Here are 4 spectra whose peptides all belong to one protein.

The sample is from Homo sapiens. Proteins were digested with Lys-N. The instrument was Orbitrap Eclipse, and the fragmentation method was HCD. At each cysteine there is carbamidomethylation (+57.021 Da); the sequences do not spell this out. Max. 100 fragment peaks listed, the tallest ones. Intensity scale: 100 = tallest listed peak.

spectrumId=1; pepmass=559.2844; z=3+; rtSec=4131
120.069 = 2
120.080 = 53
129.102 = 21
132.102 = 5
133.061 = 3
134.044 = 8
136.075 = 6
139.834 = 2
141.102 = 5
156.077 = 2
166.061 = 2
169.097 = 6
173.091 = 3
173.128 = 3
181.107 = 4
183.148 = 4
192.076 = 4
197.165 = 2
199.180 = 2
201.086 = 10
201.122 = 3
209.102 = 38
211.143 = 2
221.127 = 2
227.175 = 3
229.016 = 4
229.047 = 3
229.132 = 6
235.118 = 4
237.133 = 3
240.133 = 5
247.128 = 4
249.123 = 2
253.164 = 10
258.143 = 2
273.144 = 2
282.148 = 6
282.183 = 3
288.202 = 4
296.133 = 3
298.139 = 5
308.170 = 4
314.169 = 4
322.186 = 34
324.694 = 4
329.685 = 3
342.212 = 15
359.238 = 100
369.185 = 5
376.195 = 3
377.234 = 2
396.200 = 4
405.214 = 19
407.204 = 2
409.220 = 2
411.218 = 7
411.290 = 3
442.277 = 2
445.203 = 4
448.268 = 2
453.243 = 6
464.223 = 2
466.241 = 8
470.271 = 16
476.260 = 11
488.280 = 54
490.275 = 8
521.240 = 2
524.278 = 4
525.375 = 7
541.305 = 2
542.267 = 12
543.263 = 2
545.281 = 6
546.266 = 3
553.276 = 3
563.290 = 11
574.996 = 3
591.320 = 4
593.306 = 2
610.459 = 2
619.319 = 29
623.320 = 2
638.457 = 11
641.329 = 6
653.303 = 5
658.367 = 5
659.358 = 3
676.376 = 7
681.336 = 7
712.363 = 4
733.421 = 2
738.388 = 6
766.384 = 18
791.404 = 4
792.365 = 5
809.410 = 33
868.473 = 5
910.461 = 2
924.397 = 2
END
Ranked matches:
1. AHLPAEFTPAVHASLD - 99%
Peak annotations: 120.080 is Imm-F; 209.102 is b2; 322.186 is b3; 809.410 is y8; 619.319 is b6; 405.214 is y8(2+); 766.384 is b7; 563.290 is internal PAVHAS; 476.260 is internal PAVHA; 490.275 is b5; 134.044 is y1; 738.388 is a7; 641.329 is y6; 298.139 is internal PAE; 445.203 is internal PAEF; 712.363 is y7; 181.107 is a2; 591.320 is a6; 247.128 is y2; 396.200 is y8-18(2+); 308.170 is internal AVH; 791.404 is y8-18; 296.133 is internal HAS; 553.276 is parent-18(3+); 910.461 is y9; 409.220 is internal HASL; 623.320 is y6-18

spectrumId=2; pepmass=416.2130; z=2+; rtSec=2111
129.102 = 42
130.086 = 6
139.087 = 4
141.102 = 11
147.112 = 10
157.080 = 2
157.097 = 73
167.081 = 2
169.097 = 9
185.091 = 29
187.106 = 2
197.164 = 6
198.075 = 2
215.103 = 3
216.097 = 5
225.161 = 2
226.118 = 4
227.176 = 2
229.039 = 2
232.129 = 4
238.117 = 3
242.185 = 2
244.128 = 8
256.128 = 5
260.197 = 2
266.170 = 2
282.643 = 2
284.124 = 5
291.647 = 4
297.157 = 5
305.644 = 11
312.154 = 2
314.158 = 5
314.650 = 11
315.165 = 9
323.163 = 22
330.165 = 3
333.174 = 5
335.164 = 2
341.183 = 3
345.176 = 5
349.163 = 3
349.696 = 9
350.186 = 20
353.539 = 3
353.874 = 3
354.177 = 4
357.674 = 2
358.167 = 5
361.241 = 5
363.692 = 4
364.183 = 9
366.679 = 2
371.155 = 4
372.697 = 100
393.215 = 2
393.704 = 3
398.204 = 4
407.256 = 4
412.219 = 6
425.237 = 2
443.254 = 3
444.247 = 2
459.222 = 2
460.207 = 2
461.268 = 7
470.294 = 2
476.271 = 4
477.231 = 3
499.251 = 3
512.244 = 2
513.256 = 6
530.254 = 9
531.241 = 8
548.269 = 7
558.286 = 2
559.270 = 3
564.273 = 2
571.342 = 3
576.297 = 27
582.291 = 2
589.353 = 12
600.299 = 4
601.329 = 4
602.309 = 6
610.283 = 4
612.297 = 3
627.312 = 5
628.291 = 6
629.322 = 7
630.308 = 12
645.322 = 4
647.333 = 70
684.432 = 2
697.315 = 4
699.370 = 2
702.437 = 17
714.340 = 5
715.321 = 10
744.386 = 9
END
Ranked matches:
1. SPADKTNV - 99%
Peak annotations: 372.697 is y7(2+); 157.097 is a2; 647.333 is y6; 185.091 is b2; 576.297 is y5; 630.308 is y6-17; 141.102 is internal PA-28; 315.165 is y3-18; 364.183 is y7-17(2+); 169.097 is internal PA; 744.386 is y7; 244.128 is internal DK; 629.322 is y6-18; 461.268 is y4; 412.219 is internal PADK; 333.174 is y3; 284.124 is internal PAD; 345.176 is internal DKT; 714.340 is b7; 216.097 is internal TN; 256.128 is b3; 627.312 is internal PADKTN; 600.299 is b6; 291.647 is b6-18(2+); 363.692 is y7-18(2+); 371.155 is b4; 232.129 is y2; 697.315 is b7-17; 349.163 is b7-17(2+); 215.103 is y2-17; 499.251 is b5; 559.270 is y5-17; 238.117 is b3-18; 558.286 is y5-18; 444.247 is y4-17; 582.291 is b6-18; 167.081 is b2-18; 357.674 is b7(2+)

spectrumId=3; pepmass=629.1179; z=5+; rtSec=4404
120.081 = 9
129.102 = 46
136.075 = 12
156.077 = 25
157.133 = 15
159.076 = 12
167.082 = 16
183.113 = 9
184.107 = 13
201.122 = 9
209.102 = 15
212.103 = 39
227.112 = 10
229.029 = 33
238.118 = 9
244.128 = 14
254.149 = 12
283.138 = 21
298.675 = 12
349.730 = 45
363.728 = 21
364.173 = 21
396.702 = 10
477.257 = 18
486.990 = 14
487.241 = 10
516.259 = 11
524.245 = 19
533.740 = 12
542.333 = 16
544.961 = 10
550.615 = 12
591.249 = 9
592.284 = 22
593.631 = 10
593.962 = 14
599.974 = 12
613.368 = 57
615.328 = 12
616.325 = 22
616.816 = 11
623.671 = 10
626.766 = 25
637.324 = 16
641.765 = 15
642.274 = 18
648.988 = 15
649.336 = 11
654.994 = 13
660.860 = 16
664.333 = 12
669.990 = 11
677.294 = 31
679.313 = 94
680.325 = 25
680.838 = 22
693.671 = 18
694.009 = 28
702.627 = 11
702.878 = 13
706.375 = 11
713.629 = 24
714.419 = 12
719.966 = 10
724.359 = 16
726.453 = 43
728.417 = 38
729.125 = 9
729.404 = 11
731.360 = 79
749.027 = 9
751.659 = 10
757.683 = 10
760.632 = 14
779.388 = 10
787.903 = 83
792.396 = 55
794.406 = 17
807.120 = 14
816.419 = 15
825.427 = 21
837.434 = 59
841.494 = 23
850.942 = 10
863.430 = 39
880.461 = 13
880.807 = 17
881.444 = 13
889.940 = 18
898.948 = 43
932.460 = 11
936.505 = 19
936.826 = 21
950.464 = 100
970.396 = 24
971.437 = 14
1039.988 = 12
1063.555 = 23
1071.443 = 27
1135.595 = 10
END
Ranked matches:
1. KKVADALTN(+0.98)AVAHVDDM(+15.99)PNALSALSDLHAH - 90%
Peak annotations: 950.464 is y9; 679.313 is y6; 731.360 is b21(3+); 613.368 is b6; 792.396 is y7; 129.102 is b2(2+); 898.948 is b17(2+); 726.453 is b7; 863.430 is y8; 212.103 is internal PN; 694.009 is b20(3+) iso1; 156.077 is y1; 1063.555 is y10; 592.284 is y5; 825.427 is b16(2+); 364.173 is y3; 283.138 is internal PNA; 363.728 is b7(2+); 693.671 is b20(3+); 889.940 is b17-18(2+); 477.257 is y4; 542.333 is b5; 660.860 is b13(2+); 209.102 is y2-18; 816.419 is b16-18(2+); 971.437 is y18-17(2+); 184.107 is internal PN-28; 550.615 is b16(3+); 298.675 is b6-17(2+); 159.076 is internal SA; 664.333 is y13-18(2+); 669.990 is b19(3+); 932.460 is y9-18; 227.112 is y2; 396.702 is y7(2+); 183.113 is internal LS-18; 201.122 is internal LS

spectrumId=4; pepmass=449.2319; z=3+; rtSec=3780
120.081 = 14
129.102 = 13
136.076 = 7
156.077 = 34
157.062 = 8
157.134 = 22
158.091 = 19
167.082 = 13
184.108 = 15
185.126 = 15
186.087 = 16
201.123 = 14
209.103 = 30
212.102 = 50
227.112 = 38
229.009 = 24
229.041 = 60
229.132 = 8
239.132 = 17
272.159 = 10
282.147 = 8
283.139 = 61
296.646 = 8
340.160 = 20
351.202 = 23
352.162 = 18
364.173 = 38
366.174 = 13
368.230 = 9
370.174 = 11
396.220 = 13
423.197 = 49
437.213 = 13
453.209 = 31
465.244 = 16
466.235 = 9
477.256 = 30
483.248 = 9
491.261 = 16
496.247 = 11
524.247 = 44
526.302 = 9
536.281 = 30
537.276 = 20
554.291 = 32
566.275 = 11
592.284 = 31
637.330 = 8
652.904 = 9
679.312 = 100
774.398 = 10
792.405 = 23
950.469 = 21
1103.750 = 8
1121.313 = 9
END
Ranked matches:
1. PNALSALSDLHAH - 99%
Peak annotations: 679.312 is y6; 283.139 is b3; 212.102 is b2; 227.112 is y2; 364.173 is y3; 156.077 is y1; 554.291 is b6; 592.284 is y5; 453.209 is internal SDLH; 477.256 is y4; 209.103 is y2-18; 536.281 is b6-18; 792.405 is y7; 157.134 is internal AL-28; 950.469 is y9; 537.276 is b6-17; 340.160 is y6(2+); 158.091 is internal NA-28; 239.132 is y4(2+); 186.087 is internal NA; 465.244 is b5-18; 184.108 is a2; 185.126 is internal AL; 201.123 is internal LS; 396.220 is b4; 366.174 is internal DLH; 437.213 is internal DLHA; 774.398 is y7-18; 272.159 is internal ALS; 466.235 is b5-17; 483.248 is b5; 368.230 is a4; 296.646 is y5(2+)

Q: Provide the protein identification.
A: Hemoglobin subunit alpha (HBA1, P69905).

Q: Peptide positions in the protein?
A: SPADKTNV (4-11), KKVADALTNAVAHVDDMPNALSALSDLHAH (61-90), PNALSALSDLHAH (78-90), AHLPAEFTPAVHASLD (112-127).

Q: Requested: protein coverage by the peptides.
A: Residues covered: 54; residues in the protein: 142; coverage: 38%.